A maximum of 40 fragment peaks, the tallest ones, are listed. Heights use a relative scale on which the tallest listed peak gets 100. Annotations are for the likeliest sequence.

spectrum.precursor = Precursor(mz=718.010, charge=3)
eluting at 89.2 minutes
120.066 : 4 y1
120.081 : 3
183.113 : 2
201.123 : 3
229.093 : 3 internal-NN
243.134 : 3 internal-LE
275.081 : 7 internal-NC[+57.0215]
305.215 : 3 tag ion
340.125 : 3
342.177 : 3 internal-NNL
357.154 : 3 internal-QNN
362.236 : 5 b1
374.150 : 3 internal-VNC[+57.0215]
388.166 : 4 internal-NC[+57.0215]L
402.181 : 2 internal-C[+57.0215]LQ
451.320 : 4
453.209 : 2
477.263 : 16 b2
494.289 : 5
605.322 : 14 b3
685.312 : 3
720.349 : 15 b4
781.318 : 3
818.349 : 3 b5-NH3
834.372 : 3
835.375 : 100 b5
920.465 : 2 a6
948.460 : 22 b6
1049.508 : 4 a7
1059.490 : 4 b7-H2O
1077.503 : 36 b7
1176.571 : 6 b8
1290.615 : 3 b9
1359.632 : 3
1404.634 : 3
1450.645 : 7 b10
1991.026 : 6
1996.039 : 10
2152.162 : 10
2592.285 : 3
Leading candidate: [+304.2071]-GDQDDLEVNC[+57.0215]LQNNLT
Confidence: very strong, 99%
Mods: a TMTpro tag on the N-terminus and carbamidomethylation on C10
Matched intensity: 81%
Cleavages seen: 11 of 15
Organism: Rattus norvegicus
Neutral mass: 2151.008 Da
Residues the ladder does not order: L11-L15

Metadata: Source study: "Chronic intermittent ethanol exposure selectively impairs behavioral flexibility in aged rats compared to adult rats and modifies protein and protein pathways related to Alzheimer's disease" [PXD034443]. Derived from Rattus norvegicus. The sample: material: hippocampus; time: young adult (8 weeks old at start); tmt mix: ethanol gavage and water gavage rats; fraction: 5. The proteins underwent trypsin digestion. The mass spectrometer was Q Exactive HF.